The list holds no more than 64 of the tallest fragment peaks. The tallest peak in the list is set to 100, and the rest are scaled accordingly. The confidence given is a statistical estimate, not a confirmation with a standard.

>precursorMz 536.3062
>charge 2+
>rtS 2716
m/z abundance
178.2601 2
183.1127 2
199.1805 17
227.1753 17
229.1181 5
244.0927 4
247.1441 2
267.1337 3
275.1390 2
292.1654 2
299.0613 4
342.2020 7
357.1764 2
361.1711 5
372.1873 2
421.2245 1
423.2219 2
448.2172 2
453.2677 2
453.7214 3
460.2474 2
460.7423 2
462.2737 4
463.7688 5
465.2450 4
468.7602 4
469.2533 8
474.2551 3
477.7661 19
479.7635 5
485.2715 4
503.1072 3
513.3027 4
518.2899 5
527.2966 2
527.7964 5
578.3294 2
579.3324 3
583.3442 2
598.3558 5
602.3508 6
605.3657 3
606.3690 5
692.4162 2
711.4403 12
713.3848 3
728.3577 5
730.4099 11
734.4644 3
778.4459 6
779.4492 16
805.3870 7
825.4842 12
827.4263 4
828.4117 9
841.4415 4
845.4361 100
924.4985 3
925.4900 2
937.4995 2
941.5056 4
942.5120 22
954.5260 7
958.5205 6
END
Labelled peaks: 845.4361 y7; 477.7661 b8 2+; 199.1805 a2; 227.1753 b2; 711.4403 b6; 825.4842 b7; 730.4099 y6; 828.4117 y7-NH3; 469.2533 b8-NH3 2+; 342.2020 b3; 954.5260 b8; 602.3508 y5; 958.5205 y8; 598.3558 b5; 229.1181 y2-H2O; 527.7964 parent-NH3 2+; 479.7635 y8 2+; 361.1711 y3; 827.4263 y7-H2O; 485.2715 LDQK internal; 468.7602 b8-H2O 2+; 244.0927 DQ internal; 474.2551 y4; 713.3848 y6-NH3; 372.1873 DQK internal; 937.4995 b8-NH3; 527.2966 parent-H2O 2+; 357.1764 LDQ internal; 423.2219 y7 2+
Matches:
1. ILDQKINEV (prob. 99%)
Monoisotopic mass: 1070.5972 Da
Precursor mass error: +0.6 ppm
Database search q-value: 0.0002
From protein: Ornithine decarboxylase (ODC1, P11926)
Residues: 23-31
Species: Homo sapiens
Observed mass: 1070.598 Da
Looks chimeric with: KYSLIKGNF (2+), giving 292.1654 b2; 465.2450 y4; 578.3294 y5; 605.3657 b5; 778.4459 y7; 941.5056 y8

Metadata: The biological source of the sample is Homo sapiens. Conditions of this sample: material: brain tumor tissue; clinical group: medulloblastoma; extract: HLA class I immunoprecipitation (W6/32). The experiment did not involve protease digestion of the sample. Instrument: Orbitrap Fusion Lumos, CID.